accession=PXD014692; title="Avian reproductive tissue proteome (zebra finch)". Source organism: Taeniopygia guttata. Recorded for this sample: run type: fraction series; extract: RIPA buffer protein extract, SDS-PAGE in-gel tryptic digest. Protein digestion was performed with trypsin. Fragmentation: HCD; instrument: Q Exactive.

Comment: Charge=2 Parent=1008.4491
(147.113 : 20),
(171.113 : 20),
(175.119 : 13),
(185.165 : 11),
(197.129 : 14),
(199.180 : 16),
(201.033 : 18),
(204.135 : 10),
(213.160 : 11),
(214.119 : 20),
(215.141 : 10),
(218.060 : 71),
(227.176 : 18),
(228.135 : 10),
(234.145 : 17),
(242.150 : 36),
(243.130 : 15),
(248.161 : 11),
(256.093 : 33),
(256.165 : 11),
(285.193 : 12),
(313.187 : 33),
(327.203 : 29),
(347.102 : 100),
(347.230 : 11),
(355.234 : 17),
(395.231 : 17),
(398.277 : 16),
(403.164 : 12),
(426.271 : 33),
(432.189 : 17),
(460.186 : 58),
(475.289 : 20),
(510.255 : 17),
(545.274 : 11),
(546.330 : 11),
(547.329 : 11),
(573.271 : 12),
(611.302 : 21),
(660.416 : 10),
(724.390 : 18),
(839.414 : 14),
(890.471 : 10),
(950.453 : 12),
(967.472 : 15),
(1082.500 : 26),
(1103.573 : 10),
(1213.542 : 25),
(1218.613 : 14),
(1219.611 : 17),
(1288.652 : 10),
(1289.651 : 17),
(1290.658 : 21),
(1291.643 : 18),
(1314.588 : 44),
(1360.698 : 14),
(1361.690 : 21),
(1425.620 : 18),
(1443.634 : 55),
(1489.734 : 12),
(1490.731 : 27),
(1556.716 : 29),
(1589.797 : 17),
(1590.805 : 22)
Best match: GC(+57.02)ELIETMDQDLTDFTK
ID confidence: 0.99
Mods: carbamidomethylation on C2
Error: -1.3 ppm
Share of listed intensity explained: 51%
Assigned peaks:
(147.113 : 20) [y1],
(171.113 : 20) [?],
(175.119 : 13) [?],
(185.165 : 11) [?],
(197.129 : 14) [internal LT-H2O],
(199.180 : 16) [internal LI-CO],
(201.033 : 18) [?],
(204.135 : 10) [?],
(213.160 : 11) [?],
(214.119 : 20) [?],
(215.141 : 10) [internal LT],
(218.060 : 71) [b2],
(227.176 : 18) [internal LI],
(228.135 : 10) [?],
(234.145 : 17) [?],
(242.150 : 36) [?],
(243.130 : 15) [?],
(248.161 : 11) [y2],
(256.093 : 33) [?],
(256.165 : 11) [?],
(285.193 : 12) [?],
(313.187 : 33) [?],
(327.203 : 29) [?],
(347.102 : 100) [b3],
(347.230 : 11) [?],
(355.234 : 17) [?],
(395.231 : 17) [y3],
(398.277 : 16) [?],
(403.164 : 12) [internal C(+57.02)EL],
(426.271 : 33) [?],
(432.189 : 17) [a4],
(460.186 : 58) [b4],
(475.289 : 20) [?],
(510.255 : 17) [y4],
(545.274 : 11) [a5],
(546.330 : 11) [?],
(547.329 : 11) [?],
(573.271 : 12) [b5],
(611.302 : 21) [y5],
(660.416 : 10) [?],
(724.390 : 18) [y6],
(839.414 : 14) [y7],
(890.471 : 10) [?],
(950.453 : 12) [y8-NH3],
(967.472 : 15) [y8],
(1082.500 : 26) [y9],
(1103.573 : 10) [?],
(1213.542 : 25) [y10],
(1218.613 : 14) [?],
(1219.611 : 17) [?],
(1288.652 : 10) [?],
(1289.651 : 17) [?],
(1290.658 : 21) [?],
(1291.643 : 18) [?],
(1314.588 : 44) [y11],
(1360.698 : 14) [?],
(1361.690 : 21) [?],
(1425.620 : 18) [y12-H2O],
(1443.634 : 55) [y12],
(1489.734 : 12) [?],
(1490.731 : 27) [?],
(1556.716 : 29) [y13],
(1589.797 : 17) [?],
(1590.805 : 22) [?]